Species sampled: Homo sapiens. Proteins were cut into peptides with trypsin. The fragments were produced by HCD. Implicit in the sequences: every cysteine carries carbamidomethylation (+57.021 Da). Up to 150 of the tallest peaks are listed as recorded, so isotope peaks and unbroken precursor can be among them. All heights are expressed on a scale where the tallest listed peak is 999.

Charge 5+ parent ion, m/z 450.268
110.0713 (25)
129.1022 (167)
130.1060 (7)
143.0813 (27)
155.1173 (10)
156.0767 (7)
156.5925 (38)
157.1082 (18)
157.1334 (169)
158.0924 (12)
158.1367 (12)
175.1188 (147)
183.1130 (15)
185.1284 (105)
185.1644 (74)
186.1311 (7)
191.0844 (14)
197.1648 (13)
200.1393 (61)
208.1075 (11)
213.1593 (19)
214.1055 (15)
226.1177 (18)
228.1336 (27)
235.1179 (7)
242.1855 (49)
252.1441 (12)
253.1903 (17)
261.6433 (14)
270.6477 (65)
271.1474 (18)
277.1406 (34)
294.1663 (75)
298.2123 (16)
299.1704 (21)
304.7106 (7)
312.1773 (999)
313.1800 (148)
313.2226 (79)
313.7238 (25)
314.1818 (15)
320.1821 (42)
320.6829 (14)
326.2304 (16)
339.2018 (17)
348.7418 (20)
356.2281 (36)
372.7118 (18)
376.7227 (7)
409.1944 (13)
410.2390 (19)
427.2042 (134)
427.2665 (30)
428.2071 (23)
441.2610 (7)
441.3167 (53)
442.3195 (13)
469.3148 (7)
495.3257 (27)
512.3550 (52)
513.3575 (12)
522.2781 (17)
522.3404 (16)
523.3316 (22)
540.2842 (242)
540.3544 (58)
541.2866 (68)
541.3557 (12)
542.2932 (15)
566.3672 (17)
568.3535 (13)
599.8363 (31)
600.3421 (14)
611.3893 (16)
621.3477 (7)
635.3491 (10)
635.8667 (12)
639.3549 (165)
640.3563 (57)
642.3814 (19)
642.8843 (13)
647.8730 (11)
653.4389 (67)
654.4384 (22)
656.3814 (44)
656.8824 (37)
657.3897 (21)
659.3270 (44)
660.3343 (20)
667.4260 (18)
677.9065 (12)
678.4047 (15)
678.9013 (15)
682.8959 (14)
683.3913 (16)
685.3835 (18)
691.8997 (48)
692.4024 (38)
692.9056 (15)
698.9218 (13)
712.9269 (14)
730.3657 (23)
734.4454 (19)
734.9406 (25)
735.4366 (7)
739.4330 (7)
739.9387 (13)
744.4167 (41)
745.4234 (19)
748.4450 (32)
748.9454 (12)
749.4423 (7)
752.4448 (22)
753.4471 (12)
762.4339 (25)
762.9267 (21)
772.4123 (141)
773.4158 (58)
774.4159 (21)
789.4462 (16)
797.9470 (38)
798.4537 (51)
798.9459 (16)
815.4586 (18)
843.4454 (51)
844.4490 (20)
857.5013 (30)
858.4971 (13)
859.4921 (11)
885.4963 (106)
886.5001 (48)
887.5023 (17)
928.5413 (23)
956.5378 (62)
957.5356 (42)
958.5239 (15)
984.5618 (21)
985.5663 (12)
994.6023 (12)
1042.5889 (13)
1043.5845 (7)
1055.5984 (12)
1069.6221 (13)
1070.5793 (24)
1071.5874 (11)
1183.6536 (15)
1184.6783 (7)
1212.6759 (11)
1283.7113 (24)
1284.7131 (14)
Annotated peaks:
mz,ion
312.1773,y2+
540.2842,y4+
157.1334,a2+
639.3549,y5+
313.1800,y2+ 13C
175.1188,y1+
427.2042,y3+
185.1284,b2+
313.2226,int ALK
294.1663,y2-H2O+
185.1644,int LV-CO
541.2866,y4+ 13C
653.4389,b6+
270.6477,y4++
200.1393,int NI-CO
540.3544,b5+
640.3563,y5+ 13C
512.3550,a5+
798.4537,y15++ 13C
242.1855,int LK
691.8997,b14++
320.1821,y5++
156.5925,y2++
692.4024,b14++ 13C
797.9470,y15++
356.2281,int LKN
748.4450,b15++
427.2665,int ALKN
228.1336,int NI
762.4339,y14++
110.0713,immonium H
428.2071,y3+ 13C
654.4384,b6+ 13C
752.4448,y6+
299.1704,int NIA
213.1593,int LV
157.1082,y1-H2O+
271.1474,y4++ 13C
522.2781,y4-H2O+
298.2123,b3+
522.3404,b5-H2O+
683.3913,b14-NH3++
314.1818,y2+ 13C2
692.9056,b14++ 13C2
542.2932,y4+ 13C2
214.1055,y3++
261.6433,y4-H2O++
682.8959,b14-H2O++
320.6829,y5++ 13C
409.1944,y3-H2O+
513.3575,a5+ 13C
748.9454,b15++ 13C
753.4471,y6+ 13C
158.0924,y1-NH3+
541.3557,b5+ 13C
158.1367,a2+ 13C
186.1311,b2+ 13C
749.4423,b15++ 13C2
376.7227,y6++
621.3477,y5-H2O+
469.3148,int LKNI
739.4330,b15-H2O++
First choice: LALKNIASMVRAGGLLVIDHR, firm
PTMs: none
Formula: C99H175N31O26S
Calculated mass: 2246.3045 Da
Cleavages seen: 12 of 20
Measured neutral mass: 2246.304 Da